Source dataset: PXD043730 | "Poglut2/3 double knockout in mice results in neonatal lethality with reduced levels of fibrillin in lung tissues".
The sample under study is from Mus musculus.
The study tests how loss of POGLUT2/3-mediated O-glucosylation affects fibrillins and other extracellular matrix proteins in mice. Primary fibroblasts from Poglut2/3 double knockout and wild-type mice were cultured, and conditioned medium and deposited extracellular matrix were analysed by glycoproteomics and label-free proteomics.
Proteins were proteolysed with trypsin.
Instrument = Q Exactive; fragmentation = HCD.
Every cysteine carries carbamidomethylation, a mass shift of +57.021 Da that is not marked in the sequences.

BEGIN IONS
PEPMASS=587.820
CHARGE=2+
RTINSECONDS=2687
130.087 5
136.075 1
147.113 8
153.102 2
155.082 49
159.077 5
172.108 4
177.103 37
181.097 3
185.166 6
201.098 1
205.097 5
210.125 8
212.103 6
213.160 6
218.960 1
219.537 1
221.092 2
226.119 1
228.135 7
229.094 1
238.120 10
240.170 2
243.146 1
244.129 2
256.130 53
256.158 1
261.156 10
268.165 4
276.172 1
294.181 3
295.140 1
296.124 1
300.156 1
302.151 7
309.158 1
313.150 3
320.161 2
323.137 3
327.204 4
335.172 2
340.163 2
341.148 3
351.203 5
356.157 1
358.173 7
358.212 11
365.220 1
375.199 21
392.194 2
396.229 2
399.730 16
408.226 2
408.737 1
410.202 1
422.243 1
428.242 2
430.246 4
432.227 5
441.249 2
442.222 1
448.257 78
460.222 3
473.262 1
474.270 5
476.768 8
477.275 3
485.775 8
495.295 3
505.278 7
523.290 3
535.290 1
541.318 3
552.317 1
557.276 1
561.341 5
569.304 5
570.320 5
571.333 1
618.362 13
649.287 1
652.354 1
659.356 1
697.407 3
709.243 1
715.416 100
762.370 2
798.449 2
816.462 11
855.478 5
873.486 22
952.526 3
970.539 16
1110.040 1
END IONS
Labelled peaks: y(1) (147.11), y(2) (294.18), y(3) (351.20), y(4) (448.26), y(5) (561.34), y(6) (618.36), y(7) (715.42), y(7)^2 (358.21), y(8) (816.46), y(8)^2 (408.74), y(9) (873.49), y(10) (970.54), y(10)^2 (485.78), b(2) (205.10), b(3) (302.15), b(5) (460.22), b(6) (557.28), y(1)-17 (130.09), y(2)-18 (276.17), y(4)-18 (430.25), y(8)-18 (798.45), y(8)-18^2 (399.73), y(9)-18 (855.48), y(9)-18^2 (428.24), y(10)-18 (952.53), y(10)-18^2 (476.77), a(2) (177.10), a(5) (432.23), PG internal (155.08), GT internal (159.08), PGT-18 internal (238.12), PGT internal (256.13), PGL internal (268.17), GTPG internal (313.15), PGLP internal (365.22), PGTPG internal (410.20), PGLPG internal (422.24), PGTPGL internal (523.29)
ID: GFPGTPGLPGFK
Confidence: firm
Modifications: none
Elemental formula: C57H83N13O14
Calculated mass: 1173.6182 Da
Cleavages seen: 10 of 11
Source protein: Collagen alpha-2(I) chain (Col1a2, Q01149)
Location: 172-183
Taxon: Mus musculus
Precursor neutral mass: 1173.625 Da